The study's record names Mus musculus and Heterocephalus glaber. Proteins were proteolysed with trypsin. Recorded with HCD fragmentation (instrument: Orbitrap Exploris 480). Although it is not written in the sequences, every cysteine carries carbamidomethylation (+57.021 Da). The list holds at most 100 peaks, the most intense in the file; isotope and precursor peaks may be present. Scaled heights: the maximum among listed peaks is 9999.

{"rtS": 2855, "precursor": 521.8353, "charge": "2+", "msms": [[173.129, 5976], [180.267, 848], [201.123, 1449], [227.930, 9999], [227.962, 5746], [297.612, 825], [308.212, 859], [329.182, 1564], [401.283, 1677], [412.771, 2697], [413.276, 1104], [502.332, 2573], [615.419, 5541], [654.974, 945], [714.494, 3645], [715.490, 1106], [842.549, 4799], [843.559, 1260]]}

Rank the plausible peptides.
SIQVLTLLR
Confidence: 99%
Competing matches: -

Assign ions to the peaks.
401.283 [y(3) +LLR]; 502.332 [y(4) +T]; 615.419 [y(5) +L]; 308.212 [y(5)^2]; 714.494 [y(6) +V]; 842.549 [y(7) +Q]; 201.123 [b(2) +SI]; 329.182 [b(3) +Q]; 412.771 [y(7)-H2O^2]; 173.129 [a(2)]; 413.276 [y(7)-H2O^2 isotope]; 843.559 [y(7) isotope]